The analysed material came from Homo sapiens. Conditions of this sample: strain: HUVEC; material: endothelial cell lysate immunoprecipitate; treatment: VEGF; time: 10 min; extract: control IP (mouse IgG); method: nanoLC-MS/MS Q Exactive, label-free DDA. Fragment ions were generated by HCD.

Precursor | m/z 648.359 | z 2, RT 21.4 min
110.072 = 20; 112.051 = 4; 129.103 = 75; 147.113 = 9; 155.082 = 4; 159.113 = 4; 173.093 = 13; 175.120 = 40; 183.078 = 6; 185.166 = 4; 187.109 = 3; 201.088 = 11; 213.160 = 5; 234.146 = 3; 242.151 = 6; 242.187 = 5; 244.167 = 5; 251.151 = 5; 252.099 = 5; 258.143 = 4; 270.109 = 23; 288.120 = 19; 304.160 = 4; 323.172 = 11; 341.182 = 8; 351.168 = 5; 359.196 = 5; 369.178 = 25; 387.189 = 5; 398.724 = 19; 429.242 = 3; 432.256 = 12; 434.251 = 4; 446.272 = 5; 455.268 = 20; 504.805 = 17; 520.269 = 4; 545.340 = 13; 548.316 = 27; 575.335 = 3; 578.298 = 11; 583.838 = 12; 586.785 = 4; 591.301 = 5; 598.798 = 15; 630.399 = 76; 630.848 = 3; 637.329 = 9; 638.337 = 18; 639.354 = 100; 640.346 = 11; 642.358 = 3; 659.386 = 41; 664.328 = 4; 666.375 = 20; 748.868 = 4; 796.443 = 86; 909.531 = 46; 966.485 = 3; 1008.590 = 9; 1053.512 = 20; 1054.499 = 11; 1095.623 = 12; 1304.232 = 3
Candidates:
#1 EASVLHNLKER	99%
Mods: none
Cleavages seen: 10 of 10
Organism: Homo sapiens
Order not shown by the fragments: none
Peak labels:
110.072	imm. H
159.113	int(SV-CO)
173.093	a2
175.120	y1
183.078	b2-H2O
185.166	int(VL-CO)
187.109	int(SV)
201.088	b2
213.160	int(VL)
242.187	int(LK)
251.151	int(LH)
258.143	int(KE)
270.109	b3-H2O
288.120	b3
304.160	y2
359.196	a4
369.178	b4-H2O
387.189	b4
398.724	y6++
432.256	y3
455.268	y7++
504.805	y8++
545.340	y4
548.316	y9++
583.838	y10++
637.329	b6
639.354	prec-H2O++
642.358	y5-NH3
659.386	y5
796.443	y6
909.531	y7
1008.590	y8
1095.623	y9